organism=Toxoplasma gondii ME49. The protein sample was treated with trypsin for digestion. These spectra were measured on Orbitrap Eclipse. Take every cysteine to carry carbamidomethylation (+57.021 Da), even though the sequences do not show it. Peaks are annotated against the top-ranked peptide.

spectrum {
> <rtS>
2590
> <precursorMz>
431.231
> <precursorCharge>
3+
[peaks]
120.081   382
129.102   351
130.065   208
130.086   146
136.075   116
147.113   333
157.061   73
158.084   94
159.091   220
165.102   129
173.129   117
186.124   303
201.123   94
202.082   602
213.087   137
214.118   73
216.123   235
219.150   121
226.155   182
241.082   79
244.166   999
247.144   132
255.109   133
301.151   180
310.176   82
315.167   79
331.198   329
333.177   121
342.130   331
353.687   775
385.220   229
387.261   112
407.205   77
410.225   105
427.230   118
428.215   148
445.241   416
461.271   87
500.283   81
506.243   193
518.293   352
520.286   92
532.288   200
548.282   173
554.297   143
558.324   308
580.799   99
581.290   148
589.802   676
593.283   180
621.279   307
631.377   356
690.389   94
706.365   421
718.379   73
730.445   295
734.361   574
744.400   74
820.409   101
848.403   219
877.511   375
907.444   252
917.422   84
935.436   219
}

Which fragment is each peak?
- y1, 147.113
- y2, 244.166
- y3, 331.198
- y4, 445.241
- y5, 558.324
- y6, 744.400
- y8++, 532.288
- y9++, 589.802
- b3, 385.220
- b4, 548.282
- b5, 734.361
- y1-H2O, 129.102
- y1-NH3, 130.086
- y2-H2O, 226.155
- y4-H2O, 427.230
- y4-NH3, 428.215
- y4-H2O++, 214.118
- y9-H2O++, 580.799
- y9-NH3++, 581.290
- a2, 201.123
- a4, 520.286
- a5, 706.365
- int DRYW, 621.279
- immonium Y, 136.075
- immonium W, 159.091

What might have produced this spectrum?
LDRYWLNSPK
How sure: near certain
Could also be: none
Further peaks fit a co-eluting peptide: ISNVFVIGKGEK, 3+, precursor 430.92. Ions: b3 315.167, y3 333.177, y4 461.271, y5 518.293, y6 631.377, y7 730.445, y8 877.511